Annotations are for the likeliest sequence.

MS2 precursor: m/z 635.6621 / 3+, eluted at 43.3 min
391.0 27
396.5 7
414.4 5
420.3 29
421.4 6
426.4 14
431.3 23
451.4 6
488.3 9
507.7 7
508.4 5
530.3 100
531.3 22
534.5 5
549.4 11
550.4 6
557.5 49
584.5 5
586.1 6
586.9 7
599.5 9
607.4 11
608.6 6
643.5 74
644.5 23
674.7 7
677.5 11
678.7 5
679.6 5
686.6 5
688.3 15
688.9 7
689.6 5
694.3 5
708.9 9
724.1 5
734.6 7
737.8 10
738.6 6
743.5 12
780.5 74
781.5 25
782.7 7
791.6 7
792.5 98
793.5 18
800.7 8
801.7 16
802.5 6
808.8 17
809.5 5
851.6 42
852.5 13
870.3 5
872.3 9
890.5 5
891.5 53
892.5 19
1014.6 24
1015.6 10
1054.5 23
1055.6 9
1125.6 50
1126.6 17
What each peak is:
y6++	391.0
y3-NH3+	414.4
b1+	420.3
b1+ 13C	421.4
y7++	426.4
y3+	431.3
y4+	530.3
b2+	549.4
y9++	557.5
y5+	643.5
y5+ 13C	644.5
b3+	677.5
b3+ 13C	678.7
b9++	688.3
b10++	737.8
y12++	743.5
y6+	780.5
y6+ 13C	781.5
b4+	792.5
b4+ 13C	793.5
y7+	851.6
y7+ 13C	852.5
b5+	891.5
b5+ 13C	892.5
y8+	1014.6
y8+ 13C	1015.6
b6+	1054.5
b6+ 13C	1055.6
b7+	1125.6
b7+ 13C	1126.6
Likeliest peptide: (itraq8)-DEQDVYAHLVQQR (0.99)
Precursor error: -2.6 ppm
Share of listed intensity explained: 77%
Bond coverage: 10 of 12
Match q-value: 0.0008
Residues whose order the peaks leave open: Q11-R13

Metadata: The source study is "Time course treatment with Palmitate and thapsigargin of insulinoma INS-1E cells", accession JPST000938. Organism(s): Rattus rattus. Experimental condition: material: INS-1E insulinoma cells; strain: INS-1E. Digest: trypsin. Instrument used: LTQ Orbitrap Velos. Fragmentation used: CID. The fragment scans are low resolution (about ±0.5 m/z).